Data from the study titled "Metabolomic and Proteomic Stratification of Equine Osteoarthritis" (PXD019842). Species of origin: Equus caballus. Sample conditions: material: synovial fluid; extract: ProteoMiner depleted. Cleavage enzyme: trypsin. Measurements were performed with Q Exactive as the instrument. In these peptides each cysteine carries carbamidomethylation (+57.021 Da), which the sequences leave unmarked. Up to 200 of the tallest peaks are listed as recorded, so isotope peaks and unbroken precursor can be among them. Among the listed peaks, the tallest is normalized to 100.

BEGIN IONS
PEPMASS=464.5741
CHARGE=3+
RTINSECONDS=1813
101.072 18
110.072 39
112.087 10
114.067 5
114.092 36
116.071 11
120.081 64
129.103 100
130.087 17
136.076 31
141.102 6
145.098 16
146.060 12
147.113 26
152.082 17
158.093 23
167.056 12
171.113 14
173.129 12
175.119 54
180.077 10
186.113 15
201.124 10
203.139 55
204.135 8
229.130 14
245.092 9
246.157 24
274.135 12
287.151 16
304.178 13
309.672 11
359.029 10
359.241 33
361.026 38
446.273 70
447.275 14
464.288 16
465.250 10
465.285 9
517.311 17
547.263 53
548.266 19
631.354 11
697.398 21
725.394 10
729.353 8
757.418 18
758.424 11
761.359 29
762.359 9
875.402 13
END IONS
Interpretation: FRQDVDNASLAR
Probability: 0.99
Mods: none
Share of listed intensity explained: 48%
Cleavages seen: 8 of 11
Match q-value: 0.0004
Observed mass: 1390.700 Da
Order not fixed by the main ion series: F1-R2, Q3-D4, V5-D6
Assigned peaks:
y1+ 175.12
y2+ 246.16
y3+ 359.24
y4+ 446.27
y5+ 517.31
y6+ 631.35
b2+ 304.18
b4+ 547.26
b4++ 274.14
b6+ 761.36
b7+ 875.40
y1-NH3+ 158.09
y2-NH3+ 229.13
y7-NH3+ 729.35
b2-NH3+ 287.15
internal-SL-CO 173.13
internal-SL 201.12
Imm-Q 101.07
Imm-R-NH3 112.09
Imm-F 120.08
y4+ isotope 447.28
b4+ isotope 548.27
b6+ isotope 762.36